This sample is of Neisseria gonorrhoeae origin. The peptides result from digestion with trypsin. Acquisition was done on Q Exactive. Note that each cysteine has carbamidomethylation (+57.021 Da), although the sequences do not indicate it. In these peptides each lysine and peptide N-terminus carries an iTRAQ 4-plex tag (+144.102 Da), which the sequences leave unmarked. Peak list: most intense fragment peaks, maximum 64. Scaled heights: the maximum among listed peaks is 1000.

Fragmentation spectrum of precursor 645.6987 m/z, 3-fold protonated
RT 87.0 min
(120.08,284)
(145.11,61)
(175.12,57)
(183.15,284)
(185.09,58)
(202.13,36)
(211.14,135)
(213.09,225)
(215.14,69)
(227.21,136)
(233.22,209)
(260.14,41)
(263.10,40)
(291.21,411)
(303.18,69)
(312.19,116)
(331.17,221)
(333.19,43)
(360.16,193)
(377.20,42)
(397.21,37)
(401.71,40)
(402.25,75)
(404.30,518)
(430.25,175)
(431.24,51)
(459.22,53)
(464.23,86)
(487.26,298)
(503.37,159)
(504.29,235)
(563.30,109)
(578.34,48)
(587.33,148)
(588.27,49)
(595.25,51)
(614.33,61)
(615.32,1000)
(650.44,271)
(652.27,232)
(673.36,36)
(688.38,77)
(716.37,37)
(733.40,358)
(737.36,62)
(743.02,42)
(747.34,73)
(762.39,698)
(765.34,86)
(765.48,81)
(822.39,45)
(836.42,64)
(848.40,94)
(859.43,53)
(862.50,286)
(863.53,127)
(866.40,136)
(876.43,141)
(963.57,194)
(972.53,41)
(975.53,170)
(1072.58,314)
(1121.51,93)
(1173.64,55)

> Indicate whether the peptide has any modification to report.
No, none.

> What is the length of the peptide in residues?
The peptide has 15 residues.

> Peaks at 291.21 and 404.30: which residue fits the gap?
Between the peaks lies a gap of 113.09, matching leucine or isoleucine (L/I), for which the residue mass is 113.08.

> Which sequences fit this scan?
- GEVGQFPITPDFVLK | 0.99

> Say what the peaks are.
291.21 → y(1)
404.30 → y(2)
503.37 → y(3)
650.44 → y(4)
963.57 → y(7)
202.13 → b(1)
331.17 → b(2)
430.25 → b(3)
487.26 → b(4)
615.32 → b(5)
762.39 → b(6)
972.53 → b(8)
578.34 → y(9)-H2O^2+
303.18 → a(2)
402.25 → a(3)
587.33 → a(5)
183.15 → int. PI-CO
185.09 → int. PD-CO
211.14 → int. PI
213.09 → int. PD
215.14 → int. IT
263.10 → int. DF
312.19 → int. PIT
360.16 → int. PDF
459.22 → int. PDFV
120.08 → F immonium
145.11 → tag ion
Apparently also in the isolation window: DTSM[Oxidation]GLTPLEGLVMGTR [z=3] - y(1) 175.12, y(3) 333.19, y(4) 464.23, y(5) 563.30, b(4) 595.25, b(5) 652.27, y(7) 733.40, b(7) 866.40, y(9) 975.53, y(10) 1072.58